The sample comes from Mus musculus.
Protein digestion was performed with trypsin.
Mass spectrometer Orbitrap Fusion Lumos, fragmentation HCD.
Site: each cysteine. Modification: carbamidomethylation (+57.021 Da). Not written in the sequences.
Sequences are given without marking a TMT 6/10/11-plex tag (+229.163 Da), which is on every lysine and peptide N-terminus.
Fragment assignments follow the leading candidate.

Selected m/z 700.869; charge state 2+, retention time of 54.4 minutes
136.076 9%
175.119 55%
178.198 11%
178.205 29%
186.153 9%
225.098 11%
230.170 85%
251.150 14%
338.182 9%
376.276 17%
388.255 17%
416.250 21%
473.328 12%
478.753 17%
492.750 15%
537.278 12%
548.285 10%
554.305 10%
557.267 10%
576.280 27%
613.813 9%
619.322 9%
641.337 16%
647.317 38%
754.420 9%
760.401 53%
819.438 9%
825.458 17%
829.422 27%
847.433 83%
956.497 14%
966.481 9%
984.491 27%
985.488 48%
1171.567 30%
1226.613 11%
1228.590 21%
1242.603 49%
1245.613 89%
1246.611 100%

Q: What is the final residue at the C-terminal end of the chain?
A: R (arginine).

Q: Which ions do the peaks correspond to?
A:
- y1, 175.119
- internal-SH, 225.098
- cleaved tag, 230.170
- internal-HL, 251.150
- internal-LSH, 338.182
- a1, 388.255
- b1, 416.250
- b6 2+, 492.750
- y4-NH3, 537.278
- a2, 548.285
- y4, 554.305
- b2, 576.280
- b8 2+, 613.813
- a3, 619.322
- y5, 641.337
- b3, 647.317
- y6, 754.420
- b4, 760.401
- a5, 819.438
- y7, 825.458
- b5-H2O, 829.422
- b5, 847.433
- a6, 956.497
- b6-H2O, 966.481
- b6, 984.491
- y8, 985.488
- b8, 1226.613

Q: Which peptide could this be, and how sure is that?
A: WCALSHLER
Confidence: firm, 99%